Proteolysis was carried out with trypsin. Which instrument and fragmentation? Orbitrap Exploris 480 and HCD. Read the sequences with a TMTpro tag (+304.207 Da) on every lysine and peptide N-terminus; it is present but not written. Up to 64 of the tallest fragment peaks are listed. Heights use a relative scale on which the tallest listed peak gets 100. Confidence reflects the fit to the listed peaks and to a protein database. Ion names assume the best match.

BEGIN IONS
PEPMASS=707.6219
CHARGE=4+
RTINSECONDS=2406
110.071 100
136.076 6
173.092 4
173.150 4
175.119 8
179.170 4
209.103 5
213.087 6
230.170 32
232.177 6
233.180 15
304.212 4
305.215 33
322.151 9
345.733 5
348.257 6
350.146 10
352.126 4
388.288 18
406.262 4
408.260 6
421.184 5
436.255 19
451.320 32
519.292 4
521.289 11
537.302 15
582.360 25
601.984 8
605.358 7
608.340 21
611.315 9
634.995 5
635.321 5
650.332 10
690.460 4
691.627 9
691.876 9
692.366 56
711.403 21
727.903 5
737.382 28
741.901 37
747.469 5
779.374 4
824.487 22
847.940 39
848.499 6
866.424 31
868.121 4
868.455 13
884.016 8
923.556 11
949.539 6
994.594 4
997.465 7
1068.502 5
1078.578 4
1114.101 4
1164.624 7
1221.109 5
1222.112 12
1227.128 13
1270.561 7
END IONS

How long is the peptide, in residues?
Number of residues: 16.

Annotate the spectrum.
304.212 [y2^2]; 305.215 [cleaved tag]; 408.260 [a1]; 436.255 [b1]; 451.320 [y1]; 519.292 [b2-18]; 537.302 [b2]; 608.340 [b3]; 690.460 [y3-64]; 691.627 [precursor-64^4]; 691.876 [precursor-64^4 iso1]; 737.382 [b4]; 866.424 [b5]; 997.465 [b6]; 1068.502 [b7]; 1270.561 [b9]

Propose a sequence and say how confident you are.
MTAEEMASDELKEM(ox)RK [99%]

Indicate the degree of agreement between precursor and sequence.
The m/z calculates to 707.6260, so the error is -5.7 ppm.

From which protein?
Transcription elongation factor A protein 1 (TCEA1, P23193), residues 223 to 238.

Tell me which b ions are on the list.
b1, b2, b3, b4, b5, b6, b7 and b9.